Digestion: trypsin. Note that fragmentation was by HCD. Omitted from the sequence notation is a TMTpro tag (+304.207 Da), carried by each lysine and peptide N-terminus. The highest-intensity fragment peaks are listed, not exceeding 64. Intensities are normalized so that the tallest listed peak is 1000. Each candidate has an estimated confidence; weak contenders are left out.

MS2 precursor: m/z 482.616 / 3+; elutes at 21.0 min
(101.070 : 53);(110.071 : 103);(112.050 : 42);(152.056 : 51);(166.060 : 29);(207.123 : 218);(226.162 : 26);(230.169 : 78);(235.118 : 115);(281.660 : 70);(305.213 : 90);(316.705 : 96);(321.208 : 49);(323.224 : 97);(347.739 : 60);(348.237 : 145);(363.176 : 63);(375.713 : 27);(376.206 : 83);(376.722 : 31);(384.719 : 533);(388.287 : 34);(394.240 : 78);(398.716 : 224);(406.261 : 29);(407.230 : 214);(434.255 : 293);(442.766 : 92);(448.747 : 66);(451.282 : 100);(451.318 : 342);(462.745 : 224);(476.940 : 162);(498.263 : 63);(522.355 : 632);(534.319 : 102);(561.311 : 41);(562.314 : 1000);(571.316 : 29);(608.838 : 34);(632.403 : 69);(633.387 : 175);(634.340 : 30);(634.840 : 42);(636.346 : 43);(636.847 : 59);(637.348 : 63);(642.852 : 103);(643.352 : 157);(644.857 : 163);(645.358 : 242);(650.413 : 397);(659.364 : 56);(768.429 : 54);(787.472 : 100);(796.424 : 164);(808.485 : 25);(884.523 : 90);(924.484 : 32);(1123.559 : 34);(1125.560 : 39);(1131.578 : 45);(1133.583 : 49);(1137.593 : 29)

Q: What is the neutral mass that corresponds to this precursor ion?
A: With 1.00728 as the proton mass, (m/z − 1.00728) × 3 = 1444.826 Da.

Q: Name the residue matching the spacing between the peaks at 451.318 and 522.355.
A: Subtraction gives 71.037, which matches the residue mass of alanine (A) (71.037).

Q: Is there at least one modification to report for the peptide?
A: No.

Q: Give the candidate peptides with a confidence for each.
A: {"EQPHQAK": "high"}

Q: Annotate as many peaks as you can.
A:
  101.070 imm. Q
  110.071 imm. H
  207.123 internal PH-CO
  226.162 y1²⁺
  235.118 internal PH
  305.213 cleaved tag
  363.176 internal QPH
  394.240 y4²⁺
  398.716 b4²⁺
  406.261 a1
  434.255 b1
  442.766 y5²⁺
  451.318 y1
  462.745 b5²⁺
  476.940 p-NH3³⁺
  498.263 b6²⁺
  522.355 y2
  534.319 a2
  562.314 b2
  632.403 y3-H2O
  633.387 y3-NH3
  650.413 y3
  659.364 b3
  768.429 a4
  787.472 y4
  796.424 b4
  884.523 y5
  924.484 b5

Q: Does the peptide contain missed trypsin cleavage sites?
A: There are none.